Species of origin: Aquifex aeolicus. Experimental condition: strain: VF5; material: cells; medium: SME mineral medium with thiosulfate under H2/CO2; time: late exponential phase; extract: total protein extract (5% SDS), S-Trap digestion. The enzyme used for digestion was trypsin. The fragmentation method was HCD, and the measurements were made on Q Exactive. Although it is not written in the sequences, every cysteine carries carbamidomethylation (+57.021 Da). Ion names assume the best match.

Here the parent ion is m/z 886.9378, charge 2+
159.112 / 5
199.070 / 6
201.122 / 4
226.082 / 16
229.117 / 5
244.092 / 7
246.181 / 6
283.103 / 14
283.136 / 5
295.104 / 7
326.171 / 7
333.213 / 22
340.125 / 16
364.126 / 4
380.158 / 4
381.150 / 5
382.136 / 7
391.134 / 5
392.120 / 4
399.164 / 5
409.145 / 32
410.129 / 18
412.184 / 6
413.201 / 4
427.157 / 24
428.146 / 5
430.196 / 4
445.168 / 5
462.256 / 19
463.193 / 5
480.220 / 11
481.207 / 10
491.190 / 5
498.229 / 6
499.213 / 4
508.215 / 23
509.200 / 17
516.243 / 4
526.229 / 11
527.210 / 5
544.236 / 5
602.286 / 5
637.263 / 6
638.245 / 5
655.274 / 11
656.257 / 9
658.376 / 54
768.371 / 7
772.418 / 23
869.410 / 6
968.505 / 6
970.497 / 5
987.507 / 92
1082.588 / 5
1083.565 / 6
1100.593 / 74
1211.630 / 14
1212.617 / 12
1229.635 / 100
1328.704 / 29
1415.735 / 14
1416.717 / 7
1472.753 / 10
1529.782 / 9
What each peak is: 201.12 VE-CO internal, 226.08 b2-H2O, 229.12 VE internal, 244.09 b2, 246.18 y2, 283.10 b3-H2O, 326.17 PVE internal, 333.21 y3, 340.13 b4-H2O, 413.20 PVES internal, 427.16 b5-H2O, 445.17 b5, 462.26 y4, 516.24 a6, 526.23 b6-H2O, 527.21 b6-NH3, 544.24 b6, 656.26 b7-NH3, 658.38 y6, 772.42 y7, 987.51 y9, 1082.59 y10-H2O, 1083.57 y10-NH3, 1100.59 y10, 1211.63 y11-H2O, 1212.62 y11-NH3, 1229.64 y11, 1328.70 y12, 1415.74 y13, 1472.75 y14, 1529.78 y15
Sequence: ENGGSVELTNNPVESVK (confident)
Modifications: none | Bond coverage: 12 of 16 | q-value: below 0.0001 | Organism: Aquifex aeolicus | Precursor neutral mass: 1771.861 Da